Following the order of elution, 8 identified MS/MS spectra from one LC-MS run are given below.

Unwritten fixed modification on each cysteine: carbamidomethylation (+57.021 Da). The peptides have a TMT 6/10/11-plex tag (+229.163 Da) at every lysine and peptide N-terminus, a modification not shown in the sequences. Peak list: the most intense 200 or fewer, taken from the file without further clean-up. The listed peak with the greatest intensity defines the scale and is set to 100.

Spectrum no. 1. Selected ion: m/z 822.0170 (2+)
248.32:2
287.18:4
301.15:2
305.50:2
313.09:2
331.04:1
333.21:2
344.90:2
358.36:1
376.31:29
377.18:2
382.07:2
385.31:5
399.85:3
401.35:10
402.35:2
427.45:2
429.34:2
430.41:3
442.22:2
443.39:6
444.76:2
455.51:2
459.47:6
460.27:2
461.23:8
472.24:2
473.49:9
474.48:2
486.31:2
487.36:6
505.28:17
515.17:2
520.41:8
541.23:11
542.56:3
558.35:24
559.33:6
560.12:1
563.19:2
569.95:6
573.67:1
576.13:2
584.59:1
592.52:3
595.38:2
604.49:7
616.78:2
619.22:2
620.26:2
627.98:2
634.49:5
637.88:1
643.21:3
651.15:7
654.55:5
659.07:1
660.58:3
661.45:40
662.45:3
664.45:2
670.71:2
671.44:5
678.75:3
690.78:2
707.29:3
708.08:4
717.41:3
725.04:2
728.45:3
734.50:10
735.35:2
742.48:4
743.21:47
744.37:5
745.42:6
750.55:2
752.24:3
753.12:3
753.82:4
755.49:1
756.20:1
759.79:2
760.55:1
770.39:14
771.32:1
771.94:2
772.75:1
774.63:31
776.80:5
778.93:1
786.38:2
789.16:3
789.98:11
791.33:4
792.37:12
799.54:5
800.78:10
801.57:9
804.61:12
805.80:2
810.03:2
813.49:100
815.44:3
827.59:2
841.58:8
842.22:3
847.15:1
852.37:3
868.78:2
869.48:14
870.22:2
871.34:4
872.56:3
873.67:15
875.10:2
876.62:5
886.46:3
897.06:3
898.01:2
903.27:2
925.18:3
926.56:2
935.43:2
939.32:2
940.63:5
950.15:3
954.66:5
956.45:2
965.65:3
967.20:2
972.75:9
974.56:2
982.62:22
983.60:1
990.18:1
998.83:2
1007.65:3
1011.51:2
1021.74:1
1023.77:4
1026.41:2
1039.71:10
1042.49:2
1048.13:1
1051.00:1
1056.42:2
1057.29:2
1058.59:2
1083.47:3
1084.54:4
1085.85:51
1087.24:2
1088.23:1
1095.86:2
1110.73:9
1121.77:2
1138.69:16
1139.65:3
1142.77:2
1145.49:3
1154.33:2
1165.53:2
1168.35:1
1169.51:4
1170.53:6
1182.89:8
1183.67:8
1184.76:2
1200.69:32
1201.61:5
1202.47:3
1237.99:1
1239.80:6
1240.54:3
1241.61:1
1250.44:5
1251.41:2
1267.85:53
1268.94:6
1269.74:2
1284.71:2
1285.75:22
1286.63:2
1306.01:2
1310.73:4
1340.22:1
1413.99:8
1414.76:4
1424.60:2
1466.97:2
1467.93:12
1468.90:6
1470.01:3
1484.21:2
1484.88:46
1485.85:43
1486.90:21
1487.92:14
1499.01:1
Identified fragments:
y1 376.31
y2 505.28
y3 604.49
y4 661.45
y5 774.63
y6 873.67
y7 972.75
y8 1085.85
y9 1200.69
b1 287.18
b2 443.39
b3 558.35
b4 671.44
b5 770.39
b6 869.48
b7 982.62
b8 1039.71
b9 1138.69
b10 1267.85
y9-H2O 1182.89
b3-NH3 541.23
b4-NH3 654.55
b7-NH3 965.65
a9 1110.73
parent-H2O²⁺ 813.49
y1 M+1 377.18
b3 M+1 559.33
y4 M+1 662.45
b5 M+1 771.32
b7 M+1 983.60
b9 M+1 1139.65
y9 M+1 1201.61
b10 M+1 1268.94
Putative IDs:
* GRDIVVLGVEK | secure
Modifications: only the fixed ones | Chemical formula: C68[13C]8H133N17[15N]2O20 | Precursor error: +0.7 ppm | Bonds covered: 10 of 10 | Measured neutral mass: 1642.019 Da

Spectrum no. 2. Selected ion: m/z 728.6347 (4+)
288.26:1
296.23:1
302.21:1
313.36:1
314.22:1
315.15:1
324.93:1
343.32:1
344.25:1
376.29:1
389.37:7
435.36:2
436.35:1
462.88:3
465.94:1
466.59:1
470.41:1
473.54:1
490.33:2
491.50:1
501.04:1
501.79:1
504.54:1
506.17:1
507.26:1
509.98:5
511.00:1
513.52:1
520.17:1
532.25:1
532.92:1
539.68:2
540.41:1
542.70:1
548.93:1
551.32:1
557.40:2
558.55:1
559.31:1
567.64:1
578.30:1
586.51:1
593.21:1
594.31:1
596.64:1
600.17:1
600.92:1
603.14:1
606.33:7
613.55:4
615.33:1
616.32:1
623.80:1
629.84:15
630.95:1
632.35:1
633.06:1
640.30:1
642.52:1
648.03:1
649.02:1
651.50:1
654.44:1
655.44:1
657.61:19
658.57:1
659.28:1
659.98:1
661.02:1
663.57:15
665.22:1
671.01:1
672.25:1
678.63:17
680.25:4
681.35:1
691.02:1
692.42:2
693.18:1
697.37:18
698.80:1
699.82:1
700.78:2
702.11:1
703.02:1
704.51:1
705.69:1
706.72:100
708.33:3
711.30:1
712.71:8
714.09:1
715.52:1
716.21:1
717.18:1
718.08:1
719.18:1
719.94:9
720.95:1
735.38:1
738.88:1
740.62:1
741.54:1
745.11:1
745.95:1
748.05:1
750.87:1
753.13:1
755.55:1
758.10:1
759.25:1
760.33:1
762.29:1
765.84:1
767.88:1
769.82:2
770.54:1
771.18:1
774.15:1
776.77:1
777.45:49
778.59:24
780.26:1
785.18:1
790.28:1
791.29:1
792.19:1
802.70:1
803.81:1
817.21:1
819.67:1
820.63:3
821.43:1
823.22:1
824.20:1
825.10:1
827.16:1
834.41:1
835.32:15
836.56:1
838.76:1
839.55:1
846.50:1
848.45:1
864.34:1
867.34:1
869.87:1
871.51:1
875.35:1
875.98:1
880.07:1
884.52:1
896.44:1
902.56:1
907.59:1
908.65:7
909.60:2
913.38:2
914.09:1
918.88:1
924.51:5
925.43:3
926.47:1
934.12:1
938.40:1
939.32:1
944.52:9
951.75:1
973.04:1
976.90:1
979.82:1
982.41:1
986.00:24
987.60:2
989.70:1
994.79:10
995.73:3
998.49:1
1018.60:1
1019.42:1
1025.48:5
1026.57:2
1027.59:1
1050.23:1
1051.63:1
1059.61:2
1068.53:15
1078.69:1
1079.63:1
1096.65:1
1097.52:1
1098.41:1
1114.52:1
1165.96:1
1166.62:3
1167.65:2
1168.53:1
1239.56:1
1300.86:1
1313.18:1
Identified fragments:
y7 777.45
y7²⁺ 389.37
y8 924.51
y8²⁺ 462.88
y9 1025.48
b11²⁺ 678.63
b14²⁺ 835.32
b15²⁺ 908.65
b17²⁺ 994.79
b18²⁺ 1068.53
b6-NH3 913.38
b17-NH3²⁺ or b17-H2O²⁺ 986.00
y7 M+1 778.59
y8 M+1 925.43
y9 M+1 1026.57
Putative IDs:
* ETVSQRPGATVPTDFATFPSSAFLR | probable
Modifications: only the fixed ones | Chemical formula: C128[13C]4H204N33[15N]O40 | Precursor error: +0.6 ppm | Bonds covered: 6 of 24 | Measured neutral mass: 2910.510 Da

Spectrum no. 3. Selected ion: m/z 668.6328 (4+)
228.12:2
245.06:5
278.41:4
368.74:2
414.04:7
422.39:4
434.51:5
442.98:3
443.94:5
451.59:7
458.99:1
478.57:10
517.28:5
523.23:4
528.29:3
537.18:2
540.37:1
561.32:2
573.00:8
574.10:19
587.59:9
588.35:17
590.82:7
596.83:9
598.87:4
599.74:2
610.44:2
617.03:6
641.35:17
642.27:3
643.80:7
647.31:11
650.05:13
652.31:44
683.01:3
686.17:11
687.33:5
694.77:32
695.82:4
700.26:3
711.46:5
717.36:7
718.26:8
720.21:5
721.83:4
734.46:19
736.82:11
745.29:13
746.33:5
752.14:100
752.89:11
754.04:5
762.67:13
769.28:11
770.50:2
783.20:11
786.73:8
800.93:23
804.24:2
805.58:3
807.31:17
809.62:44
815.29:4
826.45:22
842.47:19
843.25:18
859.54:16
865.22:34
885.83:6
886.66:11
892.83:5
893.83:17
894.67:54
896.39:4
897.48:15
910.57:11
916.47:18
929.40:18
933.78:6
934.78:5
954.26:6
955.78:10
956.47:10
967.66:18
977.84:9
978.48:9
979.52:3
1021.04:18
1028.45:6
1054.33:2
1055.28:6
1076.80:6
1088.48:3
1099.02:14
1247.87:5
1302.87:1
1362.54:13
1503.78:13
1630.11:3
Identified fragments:
y4 517.28
y5 588.35
y6 717.36
y12²⁺ 694.77
y13²⁺ 745.29
y14²⁺ 809.62
y15³⁺ 573.00
b6 842.47
b7 955.78
b7²⁺ 478.57
b14²⁺ 893.83
b16²⁺ 978.48
b16³⁺ 652.31
Putative IDs:
* IAALEDLVQTLRPHPAEATLQR | secure
Modifications: only the fixed ones | Chemical formula: C115[13C]4H200N33[15N]O35 | Precursor error: +0.0 ppm | Bonds covered: 9 of 21 | Measured neutral mass: 2670.502 Da

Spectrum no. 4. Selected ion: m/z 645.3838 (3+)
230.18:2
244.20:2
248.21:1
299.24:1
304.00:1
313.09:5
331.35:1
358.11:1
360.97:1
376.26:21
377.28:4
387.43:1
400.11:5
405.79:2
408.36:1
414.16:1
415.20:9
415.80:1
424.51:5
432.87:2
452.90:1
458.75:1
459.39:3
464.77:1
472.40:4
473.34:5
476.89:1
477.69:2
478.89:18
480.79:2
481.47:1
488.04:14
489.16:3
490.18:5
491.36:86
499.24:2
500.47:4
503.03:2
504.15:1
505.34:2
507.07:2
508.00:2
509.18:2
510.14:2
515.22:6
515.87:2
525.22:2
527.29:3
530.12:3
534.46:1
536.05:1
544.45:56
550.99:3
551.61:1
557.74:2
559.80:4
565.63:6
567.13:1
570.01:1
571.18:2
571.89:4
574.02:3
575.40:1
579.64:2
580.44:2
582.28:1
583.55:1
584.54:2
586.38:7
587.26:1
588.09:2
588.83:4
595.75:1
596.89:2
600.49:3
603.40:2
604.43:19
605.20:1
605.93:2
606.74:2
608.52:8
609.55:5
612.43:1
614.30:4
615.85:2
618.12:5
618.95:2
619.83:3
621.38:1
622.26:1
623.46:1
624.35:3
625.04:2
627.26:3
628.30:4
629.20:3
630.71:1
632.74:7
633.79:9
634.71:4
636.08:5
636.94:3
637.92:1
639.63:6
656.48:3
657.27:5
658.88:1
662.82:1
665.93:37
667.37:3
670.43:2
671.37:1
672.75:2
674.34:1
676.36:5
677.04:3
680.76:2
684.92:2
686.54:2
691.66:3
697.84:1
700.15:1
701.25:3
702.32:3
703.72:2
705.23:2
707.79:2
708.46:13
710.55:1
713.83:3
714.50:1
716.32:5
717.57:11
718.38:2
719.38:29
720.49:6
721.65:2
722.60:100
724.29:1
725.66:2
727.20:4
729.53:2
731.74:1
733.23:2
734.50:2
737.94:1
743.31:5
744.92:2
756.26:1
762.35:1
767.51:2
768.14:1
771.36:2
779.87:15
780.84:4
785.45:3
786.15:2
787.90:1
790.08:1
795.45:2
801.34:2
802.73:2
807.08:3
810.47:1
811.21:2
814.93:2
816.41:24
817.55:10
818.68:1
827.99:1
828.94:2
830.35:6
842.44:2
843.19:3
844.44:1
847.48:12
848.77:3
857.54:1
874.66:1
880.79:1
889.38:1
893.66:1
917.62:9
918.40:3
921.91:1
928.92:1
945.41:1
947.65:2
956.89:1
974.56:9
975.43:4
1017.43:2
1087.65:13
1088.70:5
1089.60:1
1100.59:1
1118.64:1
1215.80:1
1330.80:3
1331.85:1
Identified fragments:
y1 376.26
y2 491.36
y3 604.43
y4 719.38
y5 847.48
y8²⁺ 559.80
b4 717.57
b5 816.41
b6 917.62
b7 974.56
b7²⁺ 488.04
b8 1087.65
b8²⁺ 544.45
b9²⁺ 608.52
b11²⁺ 722.60
b12²⁺ 779.87
y2-H2O 473.34
b7-H2O²⁺ 478.89
y10²⁺ or b10²⁺ 665.93
y1 M+1 377.28
b4 M+1 718.38
y4 M+1 720.49
b5 M+1 817.55
b7 M+1 975.43
b8 M+1 1088.70
Putative IDs:
* LNFIVTGLQDIDK | secure
Modifications: only the fixed ones | Chemical formula: C83[13C]8H150N18[15N]2O25 | Precursor error: +0.3 ppm | Bonds covered: 9 of 12 | Measured neutral mass: 1933.130 Da

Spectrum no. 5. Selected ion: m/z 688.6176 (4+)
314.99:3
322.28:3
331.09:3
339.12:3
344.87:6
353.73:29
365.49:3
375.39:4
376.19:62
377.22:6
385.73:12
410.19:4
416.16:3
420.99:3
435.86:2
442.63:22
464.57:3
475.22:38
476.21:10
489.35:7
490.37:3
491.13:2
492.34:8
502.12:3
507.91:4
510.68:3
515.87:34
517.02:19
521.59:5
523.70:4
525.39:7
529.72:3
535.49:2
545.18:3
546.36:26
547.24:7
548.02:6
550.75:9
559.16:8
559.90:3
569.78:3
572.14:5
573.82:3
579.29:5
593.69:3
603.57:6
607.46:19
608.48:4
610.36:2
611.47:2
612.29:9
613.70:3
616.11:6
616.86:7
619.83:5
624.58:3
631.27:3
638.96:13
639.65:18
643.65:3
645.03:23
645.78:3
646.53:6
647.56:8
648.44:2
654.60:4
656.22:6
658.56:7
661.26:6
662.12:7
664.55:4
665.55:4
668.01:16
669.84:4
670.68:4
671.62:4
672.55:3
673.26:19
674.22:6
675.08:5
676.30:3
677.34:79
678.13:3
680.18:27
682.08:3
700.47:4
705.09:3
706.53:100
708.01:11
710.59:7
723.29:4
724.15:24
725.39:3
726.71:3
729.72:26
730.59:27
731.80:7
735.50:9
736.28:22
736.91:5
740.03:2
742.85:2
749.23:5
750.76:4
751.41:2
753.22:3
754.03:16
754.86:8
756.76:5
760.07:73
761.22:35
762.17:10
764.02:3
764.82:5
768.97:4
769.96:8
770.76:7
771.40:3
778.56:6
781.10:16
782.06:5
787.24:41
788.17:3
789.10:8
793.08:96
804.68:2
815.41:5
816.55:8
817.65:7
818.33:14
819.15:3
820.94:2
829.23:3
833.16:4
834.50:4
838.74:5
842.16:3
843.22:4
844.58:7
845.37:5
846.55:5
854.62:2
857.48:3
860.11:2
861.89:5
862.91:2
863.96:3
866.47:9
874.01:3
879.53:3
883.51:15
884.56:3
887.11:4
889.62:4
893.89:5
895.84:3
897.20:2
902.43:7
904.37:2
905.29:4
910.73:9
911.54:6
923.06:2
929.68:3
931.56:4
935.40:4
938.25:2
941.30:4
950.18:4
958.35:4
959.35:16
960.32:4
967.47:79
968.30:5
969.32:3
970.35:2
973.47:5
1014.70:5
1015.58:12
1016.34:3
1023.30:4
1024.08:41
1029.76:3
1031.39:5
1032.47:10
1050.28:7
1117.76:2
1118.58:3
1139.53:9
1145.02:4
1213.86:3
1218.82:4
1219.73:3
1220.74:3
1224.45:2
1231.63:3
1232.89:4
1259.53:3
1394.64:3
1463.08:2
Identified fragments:
y1 376.19
y2 475.22
y3 546.36
y4 706.53
y4²⁺ 353.73
y9²⁺ 638.96
y12²⁺ 818.33
b5²⁺ 385.73
b6 883.51
b7²⁺ 515.87
b9 1231.63
b14²⁺ 910.73
b15²⁺ 967.47
b18²⁺ 1139.53
b6-NH3 866.47
b12-H2O²⁺ 787.24
y1 M+1 377.22
y2 M+1 476.21
y3 M+1 547.24
b6 M+1 884.56
Putative IDs:
* ELLNALFSNPM(+15.99)DDNLICAVK | secure
Modifications: oxidation on M11 | Chemical formula: C115[13C]8H201N27[15N]2O37S2 | Precursor error: +0.9 ppm | Bonds covered: 12 of 19 | Measured neutral mass: 2750.441 Da

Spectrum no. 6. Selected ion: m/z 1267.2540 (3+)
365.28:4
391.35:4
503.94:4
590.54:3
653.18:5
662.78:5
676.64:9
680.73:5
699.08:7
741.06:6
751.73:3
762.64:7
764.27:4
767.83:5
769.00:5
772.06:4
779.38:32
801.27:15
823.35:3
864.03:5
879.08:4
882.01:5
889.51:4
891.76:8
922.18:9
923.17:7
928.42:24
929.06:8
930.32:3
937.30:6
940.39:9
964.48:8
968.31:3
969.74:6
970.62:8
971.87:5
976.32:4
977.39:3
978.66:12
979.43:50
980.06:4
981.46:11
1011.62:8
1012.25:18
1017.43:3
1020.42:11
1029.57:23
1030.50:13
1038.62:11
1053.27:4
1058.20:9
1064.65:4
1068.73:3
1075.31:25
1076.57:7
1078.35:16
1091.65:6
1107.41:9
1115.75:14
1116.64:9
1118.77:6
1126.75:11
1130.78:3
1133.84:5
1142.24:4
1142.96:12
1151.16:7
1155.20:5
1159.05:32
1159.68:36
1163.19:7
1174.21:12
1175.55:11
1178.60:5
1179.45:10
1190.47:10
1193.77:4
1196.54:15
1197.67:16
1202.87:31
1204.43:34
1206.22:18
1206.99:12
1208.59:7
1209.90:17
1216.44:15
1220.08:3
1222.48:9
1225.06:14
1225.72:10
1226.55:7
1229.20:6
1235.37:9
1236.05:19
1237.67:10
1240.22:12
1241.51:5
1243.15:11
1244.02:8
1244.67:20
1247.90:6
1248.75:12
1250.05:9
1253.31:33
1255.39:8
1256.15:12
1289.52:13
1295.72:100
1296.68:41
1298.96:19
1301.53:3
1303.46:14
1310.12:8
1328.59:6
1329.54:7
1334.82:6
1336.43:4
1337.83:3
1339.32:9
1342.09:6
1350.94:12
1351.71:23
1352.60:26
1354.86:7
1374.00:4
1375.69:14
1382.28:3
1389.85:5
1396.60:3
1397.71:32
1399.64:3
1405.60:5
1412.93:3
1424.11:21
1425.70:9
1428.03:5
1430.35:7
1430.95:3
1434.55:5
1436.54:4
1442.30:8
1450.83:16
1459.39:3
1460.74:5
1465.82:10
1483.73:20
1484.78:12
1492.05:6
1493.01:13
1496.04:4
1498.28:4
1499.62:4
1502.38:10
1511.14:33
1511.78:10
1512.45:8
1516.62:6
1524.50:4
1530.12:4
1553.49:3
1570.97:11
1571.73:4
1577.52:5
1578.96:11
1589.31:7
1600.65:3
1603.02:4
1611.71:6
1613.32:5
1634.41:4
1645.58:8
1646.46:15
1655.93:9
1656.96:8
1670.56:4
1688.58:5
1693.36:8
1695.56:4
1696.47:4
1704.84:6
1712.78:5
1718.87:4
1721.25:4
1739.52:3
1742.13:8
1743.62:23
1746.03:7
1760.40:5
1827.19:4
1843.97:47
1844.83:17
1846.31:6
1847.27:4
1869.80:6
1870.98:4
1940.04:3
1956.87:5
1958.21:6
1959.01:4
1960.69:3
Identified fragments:
y5 928.42
y6 1075.31
y7 1204.43
y8 1351.71
y13 1956.87
y13²⁺ 979.43
y14²⁺ 1029.57
y16²⁺ 1115.75
y17²⁺ 1159.05
y18²⁺ 1202.87
y19²⁺ 1253.31
y25²⁺ 1511.14
b4 779.38
b7 1038.62
b9 1196.54
b10 1295.72
b11 1396.60
b12 1483.73
b16 1843.97
b21²⁺ 1225.06
b22²⁺ 1298.96
b27²⁺ 1655.93
b9-H2O 1178.60
b18-H2O²⁺ 1011.62
a1 365.28
b10 M+1 1296.68
b12 M+1 1484.78
b16 M+1 1844.83
Putative IDs:
* YWTVGSDSAVTSSGDTPVDFFFEFCDYNK | secure
Modifications: only the fixed ones | Chemical formula: C168[13C]8H245N35[15N]2O55S | Precursor error: -1.0 ppm | Bonds covered: 14 of 28 | Measured neutral mass: 3798.740 Da

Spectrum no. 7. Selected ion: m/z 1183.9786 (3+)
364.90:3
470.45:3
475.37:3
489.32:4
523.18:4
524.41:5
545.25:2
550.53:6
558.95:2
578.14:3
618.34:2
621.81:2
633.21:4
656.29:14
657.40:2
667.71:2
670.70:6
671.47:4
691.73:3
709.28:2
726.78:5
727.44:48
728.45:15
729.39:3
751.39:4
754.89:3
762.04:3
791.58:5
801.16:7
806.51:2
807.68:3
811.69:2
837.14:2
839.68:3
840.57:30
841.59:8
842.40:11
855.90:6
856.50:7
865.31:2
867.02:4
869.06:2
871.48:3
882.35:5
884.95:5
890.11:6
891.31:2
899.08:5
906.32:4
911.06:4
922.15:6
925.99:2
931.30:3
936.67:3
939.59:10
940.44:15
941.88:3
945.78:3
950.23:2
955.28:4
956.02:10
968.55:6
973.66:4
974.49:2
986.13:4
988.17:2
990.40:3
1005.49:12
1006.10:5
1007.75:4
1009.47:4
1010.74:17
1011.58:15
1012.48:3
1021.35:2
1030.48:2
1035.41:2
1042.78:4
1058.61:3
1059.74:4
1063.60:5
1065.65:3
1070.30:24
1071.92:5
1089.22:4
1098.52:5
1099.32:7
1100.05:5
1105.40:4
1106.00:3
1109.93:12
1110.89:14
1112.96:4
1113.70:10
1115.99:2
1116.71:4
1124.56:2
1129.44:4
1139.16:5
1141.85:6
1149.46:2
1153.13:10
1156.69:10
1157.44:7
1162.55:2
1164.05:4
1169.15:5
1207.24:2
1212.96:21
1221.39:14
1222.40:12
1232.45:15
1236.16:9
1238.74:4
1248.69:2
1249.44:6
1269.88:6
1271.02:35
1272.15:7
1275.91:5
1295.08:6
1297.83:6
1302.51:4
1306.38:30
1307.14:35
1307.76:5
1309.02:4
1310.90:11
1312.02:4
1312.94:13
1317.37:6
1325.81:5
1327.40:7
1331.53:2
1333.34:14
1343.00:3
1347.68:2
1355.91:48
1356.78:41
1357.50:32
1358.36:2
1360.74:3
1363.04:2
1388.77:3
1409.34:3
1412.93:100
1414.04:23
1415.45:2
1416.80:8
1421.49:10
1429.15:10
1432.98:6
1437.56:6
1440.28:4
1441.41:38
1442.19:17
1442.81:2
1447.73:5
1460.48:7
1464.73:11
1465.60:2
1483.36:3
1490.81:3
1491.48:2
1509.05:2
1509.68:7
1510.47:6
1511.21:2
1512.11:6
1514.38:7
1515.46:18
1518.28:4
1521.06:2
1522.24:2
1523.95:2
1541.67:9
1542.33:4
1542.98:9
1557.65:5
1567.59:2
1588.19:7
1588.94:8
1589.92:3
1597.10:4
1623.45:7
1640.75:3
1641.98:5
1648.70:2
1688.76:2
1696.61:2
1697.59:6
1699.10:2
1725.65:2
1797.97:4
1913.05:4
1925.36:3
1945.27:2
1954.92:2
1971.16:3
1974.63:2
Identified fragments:
y4 727.44
y5 840.57
y6 939.59
y7 1010.74
y8 1109.93
y9 1238.74
y10 1325.81
y11 1412.93
y12 1541.67
b11 1310.90
b11²⁺ 656.29
b19²⁺ 1005.49
b22²⁺ 1156.69
b23²⁺ 1221.39
b24²⁺ 1271.02
b25²⁺ 1306.38
b26²⁺ 1355.91
y4 M+1 728.45
y5 M+1 841.59
b11 M+1 1312.02
y11 M+1 1414.04
Putative IDs:
* RTGPAATTLPDGAAAESLVESSEVAVIGFFK | secure
Modifications: only the fixed ones | Chemical formula: C153[13C]8H259N37[15N]2O50 | Precursor error: +0.2 ppm | Bonds covered: 10 of 30 | Measured neutral mass: 3548.914 Da

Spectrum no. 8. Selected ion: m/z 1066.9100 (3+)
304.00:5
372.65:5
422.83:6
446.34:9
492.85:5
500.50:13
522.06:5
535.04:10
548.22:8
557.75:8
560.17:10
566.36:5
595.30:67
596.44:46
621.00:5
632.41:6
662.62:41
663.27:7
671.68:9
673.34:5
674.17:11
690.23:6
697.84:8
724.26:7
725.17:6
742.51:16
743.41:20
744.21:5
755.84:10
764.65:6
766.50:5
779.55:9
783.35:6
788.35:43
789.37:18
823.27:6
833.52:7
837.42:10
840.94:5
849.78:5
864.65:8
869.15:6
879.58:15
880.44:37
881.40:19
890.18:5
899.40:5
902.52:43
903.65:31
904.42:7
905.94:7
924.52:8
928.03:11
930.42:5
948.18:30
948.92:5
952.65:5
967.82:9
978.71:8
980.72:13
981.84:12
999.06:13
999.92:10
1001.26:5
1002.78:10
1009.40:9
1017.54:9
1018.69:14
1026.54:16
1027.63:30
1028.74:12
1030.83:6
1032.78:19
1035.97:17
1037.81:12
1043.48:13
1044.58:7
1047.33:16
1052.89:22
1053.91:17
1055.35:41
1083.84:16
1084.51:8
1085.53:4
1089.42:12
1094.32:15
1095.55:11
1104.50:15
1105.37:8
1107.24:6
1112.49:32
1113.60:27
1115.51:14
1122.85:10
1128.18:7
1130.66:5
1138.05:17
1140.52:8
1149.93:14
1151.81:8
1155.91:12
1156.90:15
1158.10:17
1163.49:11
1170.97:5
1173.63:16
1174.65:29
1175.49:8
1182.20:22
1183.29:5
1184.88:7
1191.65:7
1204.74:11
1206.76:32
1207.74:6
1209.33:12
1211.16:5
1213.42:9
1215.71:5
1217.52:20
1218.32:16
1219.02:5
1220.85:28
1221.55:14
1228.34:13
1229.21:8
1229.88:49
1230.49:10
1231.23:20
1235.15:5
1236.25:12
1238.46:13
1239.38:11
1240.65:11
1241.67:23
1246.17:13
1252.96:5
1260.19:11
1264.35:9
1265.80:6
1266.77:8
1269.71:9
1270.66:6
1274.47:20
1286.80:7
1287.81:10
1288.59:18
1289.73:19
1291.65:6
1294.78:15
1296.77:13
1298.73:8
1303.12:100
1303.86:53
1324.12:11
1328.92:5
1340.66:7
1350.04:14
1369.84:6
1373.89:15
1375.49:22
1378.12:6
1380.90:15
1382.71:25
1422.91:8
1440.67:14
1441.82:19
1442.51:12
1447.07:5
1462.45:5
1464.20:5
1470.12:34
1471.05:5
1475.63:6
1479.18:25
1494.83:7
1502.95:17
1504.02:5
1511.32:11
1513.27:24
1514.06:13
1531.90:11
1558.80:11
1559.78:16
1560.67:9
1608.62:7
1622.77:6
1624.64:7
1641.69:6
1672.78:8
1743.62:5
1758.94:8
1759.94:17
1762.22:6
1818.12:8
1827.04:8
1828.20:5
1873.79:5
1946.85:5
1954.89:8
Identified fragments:
y5 595.30
y6 742.51
y7 879.58
y8 1026.54
y9 1173.63
y10 1286.80
y11 1373.89
y13 1558.80
y15 1758.94
y25²⁺ 1441.82
b2 446.34
b3 560.17
b4 673.34
b5 788.35
b6 902.52
b8 1112.49
b9 1240.65
b11 1440.67
b21²⁺ 1303.12
b16-H2O²⁺ 948.18
y15²⁺ or y23³⁺ 880.44
b5 M+1 789.37
b6 M+1 903.65
b8 M+1 1113.60
Putative IDs:
* SENLDNPIQTVSLGQSLFFHFPPLLR | secure
Modifications: only the fixed ones | Chemical formula: C145[13C]4H229N36[15N]O41 | Precursor error: +0.2 ppm | Bonds covered: 17 of 25 | Measured neutral mass: 3197.708 Da

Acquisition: Material from Homo sapiens was analysed. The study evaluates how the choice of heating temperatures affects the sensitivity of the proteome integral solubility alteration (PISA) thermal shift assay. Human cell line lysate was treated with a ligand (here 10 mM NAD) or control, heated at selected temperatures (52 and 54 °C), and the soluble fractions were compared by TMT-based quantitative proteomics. Lysates reduced (TCEP), alkylated (iodoacetamide), SP3 on-bead Lys-C/trypsin digestion, TMT labelling, pooling, high-pH reversed-phase fractionation into 24 fractions; LC-MS/MS with FAIMS on Orbitrap Fusion. Sample details: material: cell line lysate. Proteolysis was carried out with trypsin. Instrument = Orbitrap Fusion; fragmentation = CID. MS2 resolution: low (0.5 m/z tolerance).